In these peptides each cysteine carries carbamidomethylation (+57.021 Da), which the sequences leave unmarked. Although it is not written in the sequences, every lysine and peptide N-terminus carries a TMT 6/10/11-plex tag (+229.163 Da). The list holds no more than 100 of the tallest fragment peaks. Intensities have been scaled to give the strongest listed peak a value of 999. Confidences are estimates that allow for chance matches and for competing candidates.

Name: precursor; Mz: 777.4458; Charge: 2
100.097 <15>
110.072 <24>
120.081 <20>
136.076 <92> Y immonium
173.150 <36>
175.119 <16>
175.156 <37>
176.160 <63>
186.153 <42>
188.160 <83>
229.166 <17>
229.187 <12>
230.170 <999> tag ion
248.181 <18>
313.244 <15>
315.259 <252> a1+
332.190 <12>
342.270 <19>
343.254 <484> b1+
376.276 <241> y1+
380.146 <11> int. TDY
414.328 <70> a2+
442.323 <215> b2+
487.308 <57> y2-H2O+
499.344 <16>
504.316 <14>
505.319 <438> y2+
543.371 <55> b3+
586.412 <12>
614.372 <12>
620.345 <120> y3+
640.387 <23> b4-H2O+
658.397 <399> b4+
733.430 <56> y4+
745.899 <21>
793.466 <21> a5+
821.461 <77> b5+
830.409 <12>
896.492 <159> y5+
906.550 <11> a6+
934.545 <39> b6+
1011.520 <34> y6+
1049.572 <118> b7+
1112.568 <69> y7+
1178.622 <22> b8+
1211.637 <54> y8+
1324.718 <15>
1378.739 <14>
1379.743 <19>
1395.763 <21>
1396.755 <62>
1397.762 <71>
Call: LVTDYLDEK
Confidence: high
Alternative assignments: none in contention
Modified residues: only the fixed ones; Formula: C65[13C]8H118N12[15N]2O22; Explained intensity: 85%; Cleavages seen: 8 of 8; Measured neutral mass: 1552.877 Da

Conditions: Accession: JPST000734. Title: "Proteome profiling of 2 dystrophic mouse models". Source organism: Mus musculus. Conditions of this sample: strain: C57BL/6 background; material: tibialis anterior muscle; health: mixed: healthy and Duchenne muscular dystrophy models; time: 16 weeks of age; multiplexed genotypes: wild type, mdx, mdx52 (3 mice each); fraction: IEF fraction 25. The digesting enzyme was trypsin. The instrument was Q Exactive, and the fragmentation method was HCD.